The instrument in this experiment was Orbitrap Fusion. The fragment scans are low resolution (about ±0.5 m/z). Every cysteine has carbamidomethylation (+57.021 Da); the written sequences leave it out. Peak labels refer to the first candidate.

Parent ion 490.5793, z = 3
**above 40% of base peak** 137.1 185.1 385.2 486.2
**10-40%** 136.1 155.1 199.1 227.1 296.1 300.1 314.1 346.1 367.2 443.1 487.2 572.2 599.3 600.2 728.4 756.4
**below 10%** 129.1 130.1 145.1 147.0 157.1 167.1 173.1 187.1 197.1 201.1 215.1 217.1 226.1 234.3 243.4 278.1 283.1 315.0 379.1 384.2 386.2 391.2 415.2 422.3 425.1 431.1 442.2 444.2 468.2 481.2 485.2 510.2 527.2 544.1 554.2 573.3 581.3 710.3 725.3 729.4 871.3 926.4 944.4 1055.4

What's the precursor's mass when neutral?
1468.716 Da, obtained as 3 × (m/z − 1.00728).

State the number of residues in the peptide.
Residue count: 12.

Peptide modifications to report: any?
Yes, specifically a heavy SILAC label on K2 and a heavy SILAC label on R12.

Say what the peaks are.
y1 at 185.1 | y2 at 314.1 | y3 at 385.2 | y4 at 486.2 | y5 at 599.3 | y6 at 728.4 | y8 at 944.4 | b2 at 300.1 | b3²⁺ at 199.1 | b7 at 871.3 | y1-H2O at 167.1 | y2-H2O at 296.1 | y3-H2O at 367.2 | y4-H2O at 468.2 | y5-H2O at 581.3 | y6-H2O at 710.3 | b2-NH3 at 283.1 | b6-NH3 at 725.3 | imm. Y at 136.1 | y3+i at 386.2 | y4+i at 487.2 | y5+i at 600.2 | y6+i at 729.4

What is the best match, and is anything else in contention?
YK[Label:13C(6)15N(2)]PESEELTAER[Label:13C(6)15N(4)], 99%

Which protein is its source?
Protein disulfide-isomerase (P4HB, P07237), residues 327 to 338.